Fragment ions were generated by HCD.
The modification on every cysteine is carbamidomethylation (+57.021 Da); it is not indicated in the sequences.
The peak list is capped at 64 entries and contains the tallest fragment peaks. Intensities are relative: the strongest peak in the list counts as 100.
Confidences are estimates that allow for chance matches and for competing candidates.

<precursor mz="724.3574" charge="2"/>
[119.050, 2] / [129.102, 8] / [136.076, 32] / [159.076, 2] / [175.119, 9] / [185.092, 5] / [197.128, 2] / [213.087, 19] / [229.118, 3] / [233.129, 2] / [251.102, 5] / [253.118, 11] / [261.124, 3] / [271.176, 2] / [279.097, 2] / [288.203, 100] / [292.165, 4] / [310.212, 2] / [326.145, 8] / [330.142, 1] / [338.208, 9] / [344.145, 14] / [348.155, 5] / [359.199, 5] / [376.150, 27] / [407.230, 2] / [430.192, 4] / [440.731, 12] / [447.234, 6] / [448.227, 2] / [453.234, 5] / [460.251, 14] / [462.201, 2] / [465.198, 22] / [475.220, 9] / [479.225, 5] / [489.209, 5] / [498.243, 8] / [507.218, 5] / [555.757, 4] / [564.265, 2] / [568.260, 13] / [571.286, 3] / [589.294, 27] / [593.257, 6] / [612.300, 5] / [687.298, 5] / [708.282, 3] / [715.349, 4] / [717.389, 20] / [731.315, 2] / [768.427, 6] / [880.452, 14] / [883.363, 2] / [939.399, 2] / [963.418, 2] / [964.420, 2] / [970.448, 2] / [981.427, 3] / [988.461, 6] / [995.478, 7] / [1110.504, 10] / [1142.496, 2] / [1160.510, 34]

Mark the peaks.
y1 +R = 175.12, y2 +L = 288.20, y4 +GD = 460.25, y5 +E = 589.29, y6 +K = 717.39, y6++ = 359.20, y7 +Y = 880.45, y7++ = 440.73, y8 +D = 995.48, y8++ = 498.24, y9 +D = 1110.50, y9++ = 555.76, y10++ +L = 612.30, b3 +[Gln->pyro-Glu]-QLL = 338.21, b4 +D = 453.23, b5 +D = 568.26, b8 +YKE = 988.46, b10 +GD = 1160.51, y2-NH3 = 271.18, y5-H2O = 571.29, b8-H2O = 970.45, b10-H2O = 1142.50, a2 = 197.13, a3 = 310.21, parent-H2O++ = 715.35, internal LD = 229.12, internal DY-CO = 251.10, internal DY = 279.10, internal YK = 292.17, internal LDD = 344.15, internal KEGD = 430.19, imm. Y = 136.08

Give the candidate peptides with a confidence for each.
[Gln->pyro-Glu]-QLLDDYKEGDLR (confident)